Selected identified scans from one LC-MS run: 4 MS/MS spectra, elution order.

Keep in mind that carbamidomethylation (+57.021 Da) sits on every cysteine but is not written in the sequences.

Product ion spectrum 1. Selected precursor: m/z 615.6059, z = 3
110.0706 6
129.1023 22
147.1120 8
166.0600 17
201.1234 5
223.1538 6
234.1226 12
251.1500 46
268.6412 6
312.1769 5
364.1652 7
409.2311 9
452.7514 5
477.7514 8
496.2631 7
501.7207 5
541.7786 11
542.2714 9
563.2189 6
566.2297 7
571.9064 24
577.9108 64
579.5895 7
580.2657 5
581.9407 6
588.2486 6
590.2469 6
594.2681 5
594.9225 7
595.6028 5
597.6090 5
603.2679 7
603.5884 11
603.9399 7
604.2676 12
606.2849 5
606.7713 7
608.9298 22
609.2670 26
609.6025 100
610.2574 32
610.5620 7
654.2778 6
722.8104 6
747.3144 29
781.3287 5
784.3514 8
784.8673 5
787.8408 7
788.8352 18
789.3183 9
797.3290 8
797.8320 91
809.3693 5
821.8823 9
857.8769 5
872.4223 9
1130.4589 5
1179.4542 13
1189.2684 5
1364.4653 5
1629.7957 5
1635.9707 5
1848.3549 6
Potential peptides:
  IHTGEKPYECHECGK	90%
Modified residues: only the fixed ones
Error: -1.2 ppm
Order not fixed by the main ion series: G4-E5, P7-E12, C13-G14
Peak annotations:
| m/z | ion |
|---|---|
| 110.0706 | Imm-H |
| 129.1023 | y1-H2O |
| 147.1120 | y1 |
| 223.1538 | a2 |
| 251.1500 | b2 |
| 364.1652 | y3 |
| 577.9108 | y14+++ |
| 609.6025 | prec-H2O+++ |
| 654.2778 | y10++ |
| 747.3144 | y12++ |
| 788.8352 | y13-H2O++ |
| 789.3183 | y13-NH3++ |
| 797.8320 | y13++ |
| 1179.4542 | y9 |

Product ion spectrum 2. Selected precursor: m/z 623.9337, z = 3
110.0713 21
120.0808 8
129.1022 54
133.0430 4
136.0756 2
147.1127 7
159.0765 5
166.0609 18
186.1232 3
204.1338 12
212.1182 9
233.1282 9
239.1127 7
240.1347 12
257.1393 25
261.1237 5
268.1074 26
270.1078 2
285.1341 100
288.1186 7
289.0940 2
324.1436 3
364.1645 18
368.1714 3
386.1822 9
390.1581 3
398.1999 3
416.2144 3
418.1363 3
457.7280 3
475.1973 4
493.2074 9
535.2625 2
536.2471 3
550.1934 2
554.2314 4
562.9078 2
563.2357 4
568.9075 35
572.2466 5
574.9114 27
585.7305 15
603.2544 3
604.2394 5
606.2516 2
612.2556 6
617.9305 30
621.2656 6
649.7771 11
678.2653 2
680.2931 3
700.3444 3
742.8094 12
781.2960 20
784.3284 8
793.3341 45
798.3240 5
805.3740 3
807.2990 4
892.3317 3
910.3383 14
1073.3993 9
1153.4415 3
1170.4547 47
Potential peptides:
  FHTGEKPYECQECGK	99%
Modified residues: only the fixed ones
Error: -1.5 ppm
Order not fixed by the main ion series: G4-E5
Peak annotations:
| m/z | ion |
|---|---|
| 110.0713 | Imm-H |
| 120.0808 | Imm-F |
| 129.1022 | y1-H2O |
| 133.0430 | Imm-C(cam) |
| 136.0756 | Imm-Y |
| 147.1127 | y1 |
| 159.0765 | internal-TG |
| 186.1232 | y2-H2O |
| 204.1338 | y2 |
| 233.1282 | internal-PY-CO |
| 239.1127 | internal-HT |
| 257.1393 | a2 |
| 261.1237 | internal-PY |
| 270.1078 | internal-TGE-H2O |
| 285.1341 | b2 |
| 288.1186 | internal-TGE |
| 289.0940 | internal-CQ |
| 364.1645 | y3 |
| 368.1714 | b3-H2O |
| 386.1822 | b3 |
| 416.2144 | internal-TGEK |
| 418.1363 | internal-ECQ |
| 475.1973 | y4-H2O |
| 493.2074 | y4 |
| 536.2471 | b9-H2O++ |
| 550.1934 | internal-PYEC |
| 554.2314 | b5-H2O |
| 572.2466 | b5 |
| 574.9114 | y14+++ |
| 585.7305 | y9++ |
| 603.2544 | y5-H2O |
| 604.2394 | y5-NH3 |
| 617.9305 | prec-H2O+++ |
| 621.2656 | y5 |
| 649.7771 | y10++ |
| 680.2931 | b11-H2O++ |
| 700.3444 | b6 |
| 742.8094 | y12++ |
| 781.2960 | y6 |
| 784.3284 | y13-H2O++ |
| 793.3341 | y13++ |
| 807.2990 | internal-PYECQE |
| 892.3317 | y7-H2O |
| 910.3383 | y7 |
| 1073.3993 | y8 |
| 1170.4547 | y9 |

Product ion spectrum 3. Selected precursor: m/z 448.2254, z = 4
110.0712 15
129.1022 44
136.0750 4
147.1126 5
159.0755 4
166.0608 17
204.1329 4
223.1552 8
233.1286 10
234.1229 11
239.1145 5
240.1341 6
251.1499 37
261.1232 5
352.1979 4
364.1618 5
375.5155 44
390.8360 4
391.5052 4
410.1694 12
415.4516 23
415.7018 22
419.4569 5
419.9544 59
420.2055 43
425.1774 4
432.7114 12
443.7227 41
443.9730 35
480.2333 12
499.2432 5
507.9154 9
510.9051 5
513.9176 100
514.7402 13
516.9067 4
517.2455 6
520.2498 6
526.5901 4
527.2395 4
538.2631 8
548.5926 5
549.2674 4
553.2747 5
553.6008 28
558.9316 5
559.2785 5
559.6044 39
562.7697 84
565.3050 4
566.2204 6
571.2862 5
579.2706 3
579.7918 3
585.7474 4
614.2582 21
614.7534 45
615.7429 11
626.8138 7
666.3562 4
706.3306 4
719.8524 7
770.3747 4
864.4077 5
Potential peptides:
  IHTGEKPYACRICGK	99%
Modified residues: only the fixed ones
Error: -2.1 ppm
Order not fixed by the main ion series: G4-E5, P7-Y8, A9-C10, R11-I12
Peak annotations:
| m/z | ion |
|---|---|
| 110.0712 | Imm-H |
| 129.1022 | y1-H2O |
| 136.0750 | Imm-Y |
| 147.1126 | y1 |
| 159.0755 | internal-TG |
| 204.1329 | y2 |
| 223.1552 | a2 |
| 233.1286 | internal-PY-CO |
| 239.1145 | internal-HT |
| 251.1499 | b2 |
| 261.1232 | internal-PY |
| 352.1979 | b3 |
| 364.1618 | y3 |
| 375.5155 | y9+++ |
| 419.9544 | y14++++ |
| 420.2055 | y14++++ M+1 |
| 425.1774 | internal-HTGE |
| 432.7114 | y7++ |
| 443.7227 | prec-H2O++++ |
| 443.9730 | prec-NH3++++ |
| 480.2333 | y12+++ |
| 513.9176 | y13+++ |
| 520.2498 | b5-H2O |
| 538.2631 | b5 |
| 548.5926 | b14+++ |
| 559.6044 | y14+++ |
| 562.7697 | y9++ |
| 579.2706 | b10++ |
| 626.8138 | y10++ |
| 666.3562 | b6 |
| 719.8524 | y12++ |
| 770.3747 | y13++ |
| 864.4077 | y7 |

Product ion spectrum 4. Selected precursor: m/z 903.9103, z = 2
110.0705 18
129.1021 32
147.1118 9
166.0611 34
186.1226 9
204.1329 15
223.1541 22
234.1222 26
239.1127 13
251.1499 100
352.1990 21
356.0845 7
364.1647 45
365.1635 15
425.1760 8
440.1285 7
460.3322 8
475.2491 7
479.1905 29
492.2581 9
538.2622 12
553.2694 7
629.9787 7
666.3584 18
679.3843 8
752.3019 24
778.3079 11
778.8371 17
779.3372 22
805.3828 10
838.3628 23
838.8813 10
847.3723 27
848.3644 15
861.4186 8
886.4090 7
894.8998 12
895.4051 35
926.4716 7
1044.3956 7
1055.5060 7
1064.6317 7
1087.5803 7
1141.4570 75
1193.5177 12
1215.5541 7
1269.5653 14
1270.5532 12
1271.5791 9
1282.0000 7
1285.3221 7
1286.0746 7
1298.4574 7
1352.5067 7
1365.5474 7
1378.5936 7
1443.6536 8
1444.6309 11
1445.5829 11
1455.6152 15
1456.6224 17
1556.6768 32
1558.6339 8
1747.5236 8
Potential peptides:
  IHTGEKPYECIDCGK	99%
Modified residues: only the fixed ones
Error: -0.9 ppm
Order not fixed by the main ion series: G4-E5
Peak annotations:
| m/z | ion |
|---|---|
| 110.0705 | Imm-H |
| 129.1021 | y1-H2O |
| 147.1118 | y1 |
| 186.1226 | y2-H2O |
| 204.1329 | y2 |
| 223.1541 | a2 |
| 239.1127 | internal-HT |
| 251.1499 | b2 |
| 352.1990 | b3 |
| 364.1647 | y3 |
| 425.1760 | internal-HTGE |
| 479.1905 | y4 |
| 538.2622 | b5 |
| 666.3584 | b6 |
| 752.3019 | y6 |
| 778.3079 | internal-PYECID |
| 778.8371 | y13++ |
| 779.3372 | y13++ M+1 |
| 838.3628 | y14-H2O++ |
| 847.3723 | y14++ |
| 894.8998 | prec-H2O++ |
| 895.4051 | prec-NH3++ |
| 926.4716 | b8 |
| 1044.3956 | y8 |
| 1055.5060 | b9 |
| 1141.4570 | y9 |
| 1215.5541 | b10 |
| 1269.5653 | y10 |
| 1443.6536 | b12 |
| 1455.6152 | y12 |
| 1456.6224 | y12 M+1 |
| 1556.6768 | y13 |

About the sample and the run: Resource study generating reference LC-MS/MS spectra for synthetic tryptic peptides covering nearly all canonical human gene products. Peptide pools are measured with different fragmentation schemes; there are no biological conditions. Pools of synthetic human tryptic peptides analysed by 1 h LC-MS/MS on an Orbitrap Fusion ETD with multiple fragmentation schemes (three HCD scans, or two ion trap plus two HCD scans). Sample details: run type: standard. Tandem mass spectra were obtained by HCD. Origin: chemical peptide synthesis.